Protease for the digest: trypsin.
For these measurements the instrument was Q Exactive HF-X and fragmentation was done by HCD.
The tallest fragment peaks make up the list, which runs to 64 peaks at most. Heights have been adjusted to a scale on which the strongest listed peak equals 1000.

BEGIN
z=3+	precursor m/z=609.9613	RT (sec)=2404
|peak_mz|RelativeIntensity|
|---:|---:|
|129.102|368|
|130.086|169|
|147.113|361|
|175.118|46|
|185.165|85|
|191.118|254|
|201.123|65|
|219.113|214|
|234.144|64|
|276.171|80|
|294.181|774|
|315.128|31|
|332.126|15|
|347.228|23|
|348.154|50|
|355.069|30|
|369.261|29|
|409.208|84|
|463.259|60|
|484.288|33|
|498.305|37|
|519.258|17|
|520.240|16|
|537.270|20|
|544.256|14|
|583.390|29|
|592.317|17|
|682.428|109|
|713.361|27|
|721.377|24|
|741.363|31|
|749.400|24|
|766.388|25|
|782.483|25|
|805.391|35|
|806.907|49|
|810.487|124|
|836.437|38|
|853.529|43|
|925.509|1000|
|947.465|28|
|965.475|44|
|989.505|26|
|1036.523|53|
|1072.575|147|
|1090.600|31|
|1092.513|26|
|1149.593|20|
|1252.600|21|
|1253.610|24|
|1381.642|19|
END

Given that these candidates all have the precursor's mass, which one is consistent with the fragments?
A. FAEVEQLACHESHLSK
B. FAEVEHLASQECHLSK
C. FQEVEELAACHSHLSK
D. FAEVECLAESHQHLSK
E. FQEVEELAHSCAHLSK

Which one? D, FAEVECLAESHQHLSK. Matches (b and y ions) = 9 for A, 9 for B, 4 for C, 14 for D and 4 for E.

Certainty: 0.99
Interpreted peaks: 129.102 [y1-18], 130.086 [y1-17], 147.113 [y1], 191.118 [a2], 219.113 [b2], 234.144 [y2], 332.126 [VEC internal], 347.228 [y3], 348.154 [b3], 484.288 [y4], 749.400 [y6], 805.391 [y14(2+)], 836.437 [y7], 947.465 [y8-18], 965.475 [y8], 1036.523 [y9], 1149.593 [y10], 1252.600 [y11], 1253.610 [y11 M+1], 1381.642 [y12]